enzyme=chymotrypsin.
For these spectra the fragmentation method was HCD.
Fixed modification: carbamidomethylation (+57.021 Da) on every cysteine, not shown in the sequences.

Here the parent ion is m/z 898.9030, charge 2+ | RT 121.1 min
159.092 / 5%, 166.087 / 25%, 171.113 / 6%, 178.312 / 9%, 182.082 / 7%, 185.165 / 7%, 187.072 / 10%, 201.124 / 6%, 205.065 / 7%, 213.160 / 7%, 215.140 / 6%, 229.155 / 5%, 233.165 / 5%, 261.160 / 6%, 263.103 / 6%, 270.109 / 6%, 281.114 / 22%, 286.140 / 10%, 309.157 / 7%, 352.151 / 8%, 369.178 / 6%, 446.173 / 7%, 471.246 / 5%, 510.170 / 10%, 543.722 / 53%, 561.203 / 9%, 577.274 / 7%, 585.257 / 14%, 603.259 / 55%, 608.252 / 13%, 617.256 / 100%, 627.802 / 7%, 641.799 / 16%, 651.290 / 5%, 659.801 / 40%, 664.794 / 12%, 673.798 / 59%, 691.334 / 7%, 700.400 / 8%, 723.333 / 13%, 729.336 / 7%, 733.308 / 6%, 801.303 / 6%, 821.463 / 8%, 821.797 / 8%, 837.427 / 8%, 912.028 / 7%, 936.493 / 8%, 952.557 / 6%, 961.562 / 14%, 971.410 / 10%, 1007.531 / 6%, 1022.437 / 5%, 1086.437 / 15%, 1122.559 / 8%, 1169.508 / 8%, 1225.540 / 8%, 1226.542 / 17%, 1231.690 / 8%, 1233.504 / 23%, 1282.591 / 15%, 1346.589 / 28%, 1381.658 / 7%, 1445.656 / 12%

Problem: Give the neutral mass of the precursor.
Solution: 1795.791 Da, which is the difference m/z − 1.00728 multiplied by 2.

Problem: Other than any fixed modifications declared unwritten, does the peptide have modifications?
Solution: Yes. To be listed: oxidation on M1 and oxidation on M4.

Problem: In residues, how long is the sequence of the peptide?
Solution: 17 residues long.

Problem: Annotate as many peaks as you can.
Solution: 166.087 -> y1, 171.113 -> VA internal, 185.165 -> LV-CO internal, 187.072 -> AD internal, 205.065 -> b2, 213.160 -> LV internal, 233.165 -> FL-CO internal, 261.160 -> FL internal, 263.103 -> y2-H2O, 281.114 -> y2, 286.140 -> VAD internal, 352.151 -> y3, 446.173 -> b5-CH4SO, 510.170 -> b5, 543.722 -> b11(2+), 577.274 -> PGHVAD internal, 608.252 -> b12-H2O(2+), 617.256 -> b12(2+), 664.794 -> b13-H2O(2+), 673.798 -> b13(2+), 723.333 -> b14(2+), 801.303 -> b8, 971.410 -> b10, 1022.437 -> b11-CH4SO, 1086.437 -> b11, 1169.508 -> b12-CH4SO, 1233.504 -> b12, 1282.591 -> b13-CH4SO, 1346.589 -> b13, 1381.658 -> b14-CH4SO, 1445.656 -> b14

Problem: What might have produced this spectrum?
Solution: M[Oxidation]GSM[Oxidation]APGHVADFLVADF
Conf.: secure, 99%
Close rivals: nothing close

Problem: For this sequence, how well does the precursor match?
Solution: The calculated m/z comes out at 898.9027, for an error of +0.3 ppm.

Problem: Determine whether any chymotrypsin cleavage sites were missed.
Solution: 2 altogether: after F12 and L13.

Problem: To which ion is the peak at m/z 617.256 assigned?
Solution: mz=617.256; ion=b12(2+); description=the first 12 residues (MGSMAPGHVADF), charge 2+

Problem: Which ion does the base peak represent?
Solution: m/z 617.256, ion b12(2+), the first 12 residues (MGSMAPGHVADF), charge 2+.